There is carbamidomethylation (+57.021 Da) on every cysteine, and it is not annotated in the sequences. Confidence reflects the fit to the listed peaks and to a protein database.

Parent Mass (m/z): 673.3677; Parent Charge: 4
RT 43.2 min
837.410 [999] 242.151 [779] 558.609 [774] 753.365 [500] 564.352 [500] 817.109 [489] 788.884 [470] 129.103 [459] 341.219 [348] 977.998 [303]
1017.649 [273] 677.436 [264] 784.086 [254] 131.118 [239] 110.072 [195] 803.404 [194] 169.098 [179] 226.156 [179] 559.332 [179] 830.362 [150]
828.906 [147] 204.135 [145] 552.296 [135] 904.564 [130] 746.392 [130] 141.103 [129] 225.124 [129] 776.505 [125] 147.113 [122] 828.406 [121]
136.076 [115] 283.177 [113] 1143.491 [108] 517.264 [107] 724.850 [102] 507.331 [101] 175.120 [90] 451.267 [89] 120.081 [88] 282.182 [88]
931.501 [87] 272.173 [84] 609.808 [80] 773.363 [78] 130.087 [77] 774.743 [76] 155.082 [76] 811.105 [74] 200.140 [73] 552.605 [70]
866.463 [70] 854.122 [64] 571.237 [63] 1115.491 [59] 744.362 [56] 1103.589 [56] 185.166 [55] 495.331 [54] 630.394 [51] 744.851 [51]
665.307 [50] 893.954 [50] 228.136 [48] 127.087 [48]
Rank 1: LQVLGPKPALPAGTEDTAKEDAANRK, 0.99
Modifications: none
Precursor error: +0.7 ppm
Share of listed intensity explained: 74%
Backbone bonds with an ion: 15 of 25
Taxon: Homo sapiens
Measured neutral mass: 2689.442 Da
Residues whose order the peaks leave open: L1-Q2, G5-K7, P8-A9, T14-E15, T17-A18, E20-D21, A22-R25
Peak labels:
127.087 internal GP-CO
129.103 y1-H2O
130.087 y1-NH3
141.103 internal PA-CO
147.113 y1
155.082 internal GP
169.098 internal PA
200.140 internal AK
225.124 b2-NH3
226.156 internal PK
228.136 internal QV
242.151 b2
282.182 internal PAL
283.177 internal GPK
341.219 b3
507.331 internal PKPAL
552.296 y10^2
558.609 y16^3
559.332 y5
571.237 internal PAGTED
609.808 y11^2
724.850 y13^2
744.362 y14-H2O^2
744.851 y14-NH3^2
746.392 y22^3
753.365 y14^2
784.086 y23^3
788.884 y15^2
803.404 y7
817.109 y24^3
828.406 y16-H2O^2
828.906 y16-H2O^2 isotope
837.410 y16^2
893.954 y17^2
904.564 b9
931.501 y8
977.998 y19^2
1017.649 b10
1103.589 y10

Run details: Species: Homo sapiens. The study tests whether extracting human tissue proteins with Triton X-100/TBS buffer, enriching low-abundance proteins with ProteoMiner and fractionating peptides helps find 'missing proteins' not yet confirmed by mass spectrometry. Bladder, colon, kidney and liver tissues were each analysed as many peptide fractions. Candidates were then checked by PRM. Conditions of this sample: material: bladder tissue; method: LC-MS/MS, Q Exactive HF. Fragmentation mode: HCD.